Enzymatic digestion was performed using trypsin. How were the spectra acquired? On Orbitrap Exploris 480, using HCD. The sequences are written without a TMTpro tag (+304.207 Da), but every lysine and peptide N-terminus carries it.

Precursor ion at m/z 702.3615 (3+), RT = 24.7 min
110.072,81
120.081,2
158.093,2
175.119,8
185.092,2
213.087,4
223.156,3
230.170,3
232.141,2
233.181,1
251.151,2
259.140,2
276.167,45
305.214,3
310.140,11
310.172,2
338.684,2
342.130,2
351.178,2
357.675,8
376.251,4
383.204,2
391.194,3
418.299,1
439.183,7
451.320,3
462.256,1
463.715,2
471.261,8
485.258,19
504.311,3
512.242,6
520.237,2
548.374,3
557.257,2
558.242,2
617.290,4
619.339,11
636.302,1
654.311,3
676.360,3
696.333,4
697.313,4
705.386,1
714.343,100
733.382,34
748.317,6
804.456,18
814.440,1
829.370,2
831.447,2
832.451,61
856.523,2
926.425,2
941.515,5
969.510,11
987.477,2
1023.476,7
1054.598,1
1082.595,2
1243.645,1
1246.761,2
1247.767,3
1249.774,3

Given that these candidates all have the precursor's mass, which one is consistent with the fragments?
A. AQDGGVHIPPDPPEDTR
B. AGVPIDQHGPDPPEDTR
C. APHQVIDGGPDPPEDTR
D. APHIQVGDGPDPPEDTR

A, that is, AQDGGVHIPPDPPEDTR. b and y ion matches: 21 for A, 11 for B, 11 for C and 12 for D.

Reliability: near certain
Annotated peaks:
  175.119 y1
  276.167 y2
  391.194 y3
  520.237 y4
  617.290 y5
  714.343 y6
  357.675 y6^2+
  829.370 y7
  926.425 y8
  463.715 y8^2+
  1023.476 y9
  512.242 y9^2+
  376.251 b1
  504.311 b2
  619.339 b3
  676.360 b4
  733.382 b5
  832.451 b6
  969.510 b7
  485.258 b7^2+
  1082.595 b8
  158.093 y1-NH3
  259.140 y2-NH3
  696.333 y6-H2O
  697.313 y6-NH3
  814.440 b6-H2O
  705.386 a5
  804.456 a6
  941.515 a7
  1054.598 a8
  185.092 internal PD-CO
  213.087 internal PD
  223.156 internal HI-CO
  251.151 internal HI
  310.140 internal PPD
  342.130 internal PED
  351.178 internal GGVH
  439.183 internal DPPE
  110.072 imm(H)
  305.214 intact tag